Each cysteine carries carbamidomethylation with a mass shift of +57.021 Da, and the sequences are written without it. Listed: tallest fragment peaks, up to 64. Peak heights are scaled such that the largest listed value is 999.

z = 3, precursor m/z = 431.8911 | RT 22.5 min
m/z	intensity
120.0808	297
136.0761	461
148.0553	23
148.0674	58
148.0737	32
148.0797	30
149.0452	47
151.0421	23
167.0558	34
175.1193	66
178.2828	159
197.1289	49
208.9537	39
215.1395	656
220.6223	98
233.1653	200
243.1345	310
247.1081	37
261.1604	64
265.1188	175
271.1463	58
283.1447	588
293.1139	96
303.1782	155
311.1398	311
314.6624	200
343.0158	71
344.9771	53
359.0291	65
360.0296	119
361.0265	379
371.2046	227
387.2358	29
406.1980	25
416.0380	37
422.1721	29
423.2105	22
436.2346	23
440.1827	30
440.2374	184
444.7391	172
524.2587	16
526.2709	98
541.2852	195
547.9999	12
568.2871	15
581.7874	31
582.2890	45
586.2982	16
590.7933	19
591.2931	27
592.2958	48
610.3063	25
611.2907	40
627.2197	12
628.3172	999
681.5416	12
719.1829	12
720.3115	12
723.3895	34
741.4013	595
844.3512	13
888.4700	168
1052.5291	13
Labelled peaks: y1 (175.1193); y3 (303.1782); y4 (440.2374); y4²⁺ (220.6223); y5 (541.2852); y5²⁺ (271.1463); y6 (628.3172); y6²⁺ (314.6624); y7 (741.4013); y7²⁺ (371.2046); y8 (888.4700); y8²⁺ (444.7391); y9²⁺ (526.2709); y10²⁺ (590.7933); b2 (243.1345); b3 (406.1980); y4-NH3 (423.2105); y5-NH3 (524.2587); y6-H2O (610.3063); y6-NH3 (611.2907); y7-H2O (723.3895); y10-H2O²⁺ (581.7874); a2 (215.1395); int. FI-CO (233.1653); int. FI (261.1604); int. EY-CO (265.1188); int. YF-CO (283.1447); int. EY (293.1139); int. YF (311.1398); int. EYF-H2O (422.1721); int. EYF (440.1827); imm. F (120.0808); imm. Y (136.0761); y10-H2O²⁺ M+1 (582.2890); y10²⁺ M+1 (591.2931)
Peptide: LEYFISTHGAR
P(correct): 99%
Monoisotopic mass: 1292.6513 Da
Mass error: +0.1 ppm
Explained intensity: 82%
Precursor neutral mass: 1292.651 Da

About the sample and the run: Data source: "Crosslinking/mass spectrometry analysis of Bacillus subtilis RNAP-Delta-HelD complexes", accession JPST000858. Experimental condition: organism: Bacillus subtilis; material: purified RNA polymerase complex; genotype: RNAP from helD and rpoE (delta) deletion strain; treatment: delta added; extract: SEC-enriched crosslinked peptides; fraction: SEC fraction 7. Proteolytic enzyme: trypsin. Run on Orbitrap Fusion Lumos.